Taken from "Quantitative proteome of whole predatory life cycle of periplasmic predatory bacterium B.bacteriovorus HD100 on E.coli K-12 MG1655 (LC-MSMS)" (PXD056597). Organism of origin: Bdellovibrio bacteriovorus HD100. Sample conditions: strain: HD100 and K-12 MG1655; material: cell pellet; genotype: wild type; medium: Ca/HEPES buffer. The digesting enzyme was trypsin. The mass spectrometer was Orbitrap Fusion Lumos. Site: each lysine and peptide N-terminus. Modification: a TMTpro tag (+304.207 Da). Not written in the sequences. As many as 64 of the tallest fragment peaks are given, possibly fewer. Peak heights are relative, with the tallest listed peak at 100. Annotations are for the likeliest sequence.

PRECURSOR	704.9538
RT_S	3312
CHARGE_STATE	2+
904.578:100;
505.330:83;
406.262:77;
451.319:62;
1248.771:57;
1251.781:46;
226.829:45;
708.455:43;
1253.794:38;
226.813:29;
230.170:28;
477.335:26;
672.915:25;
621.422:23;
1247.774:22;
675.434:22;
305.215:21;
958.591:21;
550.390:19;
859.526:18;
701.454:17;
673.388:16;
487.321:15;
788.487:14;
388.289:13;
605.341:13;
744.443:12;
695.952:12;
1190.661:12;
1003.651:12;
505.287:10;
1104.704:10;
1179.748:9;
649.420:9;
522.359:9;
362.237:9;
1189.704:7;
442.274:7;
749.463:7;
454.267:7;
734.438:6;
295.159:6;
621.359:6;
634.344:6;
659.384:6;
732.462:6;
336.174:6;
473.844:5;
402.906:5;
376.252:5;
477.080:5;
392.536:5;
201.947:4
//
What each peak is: 451.319 [y1 +K], 550.390 [y2 +V], 621.422 [y3 +A], 708.455 [y4 +S], 904.578 [y6 +PV], 1003.651 [y7 +V], 406.262 [b1 +T], 505.330 [b2 +V], 701.454 [b4 +PV], 788.487 [b5 +S], 859.526 [b6 +A], 958.591 [b7 +V], 487.321 [b2-H2O], 477.335 [a2], 695.952 [p-H2O++], 454.267 [internal PVSAV], 305.215 [whole tag]
Match: TVPVSAVK (0.99)
Modified residues: only the fixed ones | Molecular formula: C52[13C]14H115N11[15N]4O17 | Precursor error: -1.1 ppm | Explained intensity: 52% | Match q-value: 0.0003 | Order not fixed by the main ion series: P3-V4